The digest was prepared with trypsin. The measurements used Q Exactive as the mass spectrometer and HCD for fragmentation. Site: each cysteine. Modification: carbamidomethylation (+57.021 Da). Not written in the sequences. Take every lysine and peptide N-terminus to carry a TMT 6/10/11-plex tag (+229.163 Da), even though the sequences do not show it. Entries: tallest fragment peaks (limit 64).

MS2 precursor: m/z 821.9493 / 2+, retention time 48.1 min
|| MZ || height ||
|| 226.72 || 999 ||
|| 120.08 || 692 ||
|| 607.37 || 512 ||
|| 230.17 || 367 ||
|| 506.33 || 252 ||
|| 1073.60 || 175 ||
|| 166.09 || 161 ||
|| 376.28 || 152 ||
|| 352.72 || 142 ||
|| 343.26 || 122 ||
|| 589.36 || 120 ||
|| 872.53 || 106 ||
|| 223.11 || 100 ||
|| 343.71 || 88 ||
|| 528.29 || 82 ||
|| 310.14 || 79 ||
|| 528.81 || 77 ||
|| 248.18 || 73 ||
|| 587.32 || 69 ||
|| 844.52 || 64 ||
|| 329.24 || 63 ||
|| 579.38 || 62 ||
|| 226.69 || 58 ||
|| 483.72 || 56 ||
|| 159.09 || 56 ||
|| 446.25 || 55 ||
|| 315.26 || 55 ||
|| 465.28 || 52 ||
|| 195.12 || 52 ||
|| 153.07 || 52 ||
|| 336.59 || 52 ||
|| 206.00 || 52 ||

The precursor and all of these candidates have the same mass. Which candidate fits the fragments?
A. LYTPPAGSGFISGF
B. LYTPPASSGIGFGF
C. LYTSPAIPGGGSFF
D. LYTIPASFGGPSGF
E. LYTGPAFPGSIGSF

Result: A, LYTPPAGSGFISGF. Totals of matched b and y ions: 8 for A, 6 for B, 4 for C, 6 for D and 5 for E.

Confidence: 0.99
What each peak is: 120.08 imm. F, 166.09 y1, 195.12 internal PP, 223.11 y2, 230.17 tag ion, 310.14 y3, 315.26 a1, 343.26 b1, 506.33 b2, 579.38 a3, 589.36 b3-H2O, 607.37 b3, 844.52 a6, 872.53 b6, 1073.60 b9